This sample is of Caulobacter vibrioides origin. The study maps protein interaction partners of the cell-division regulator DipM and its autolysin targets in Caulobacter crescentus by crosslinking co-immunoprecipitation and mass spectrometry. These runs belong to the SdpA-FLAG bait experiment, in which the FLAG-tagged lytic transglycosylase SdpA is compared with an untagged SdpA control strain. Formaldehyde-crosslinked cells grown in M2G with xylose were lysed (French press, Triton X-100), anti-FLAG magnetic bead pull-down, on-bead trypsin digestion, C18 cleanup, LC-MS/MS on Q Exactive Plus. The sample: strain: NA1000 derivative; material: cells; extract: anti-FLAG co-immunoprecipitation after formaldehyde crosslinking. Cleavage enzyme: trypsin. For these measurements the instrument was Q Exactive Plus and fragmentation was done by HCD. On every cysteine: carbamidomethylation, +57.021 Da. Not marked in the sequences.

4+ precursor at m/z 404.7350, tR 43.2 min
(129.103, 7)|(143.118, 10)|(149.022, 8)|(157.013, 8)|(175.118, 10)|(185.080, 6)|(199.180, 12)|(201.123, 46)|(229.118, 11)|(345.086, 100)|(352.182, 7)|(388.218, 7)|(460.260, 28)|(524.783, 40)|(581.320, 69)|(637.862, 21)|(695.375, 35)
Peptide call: IIDILEKSPFRER
Certainty: 99%
Modifications: none | Mass error: +1.0 ppm | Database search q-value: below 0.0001 | Protein: Glucokinase (glk, B8GXA8) | Position in protein: 277-289 | Precursor neutral mass: 1614.911 Da
Assigned peaks: 175.118 -> y(1) | 199.180 -> a(2) | 201.123 -> ID-CO internal | 229.118 -> ID internal | 460.260 -> y(3) | 524.783 -> y(8)++ | 581.320 -> y(9)++ | 637.862 -> y(10)++ | 695.375 -> y(11)++